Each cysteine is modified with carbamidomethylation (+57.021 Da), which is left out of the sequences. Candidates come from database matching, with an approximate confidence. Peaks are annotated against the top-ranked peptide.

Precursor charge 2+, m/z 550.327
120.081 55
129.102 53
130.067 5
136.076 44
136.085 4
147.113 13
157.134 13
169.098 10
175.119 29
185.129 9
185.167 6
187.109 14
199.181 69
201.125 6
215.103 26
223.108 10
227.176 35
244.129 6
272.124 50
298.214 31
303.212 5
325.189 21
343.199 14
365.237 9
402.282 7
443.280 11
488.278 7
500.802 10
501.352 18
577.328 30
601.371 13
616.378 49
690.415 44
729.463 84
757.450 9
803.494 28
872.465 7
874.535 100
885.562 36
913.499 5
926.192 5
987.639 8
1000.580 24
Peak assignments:
147.11	y1
303.21	y2
402.28	y3
501.35	y4
616.38	y5
729.46	y6
365.24	y6++
443.28	y8++
1000.58	y9
215.10	b2
272.12	b3
129.10	y1-H2O
187.11	a2
244.13	a3
Peptide call: VDGVLDVVRK
Certainty: very strong, 99%
Modifications: none
Share of listed intensity explained: 36%
Specificity: one end was not made by the enzyme
Order taken from the database: none

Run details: Protein cleavage by trypsin. Run on Q Exactive HF.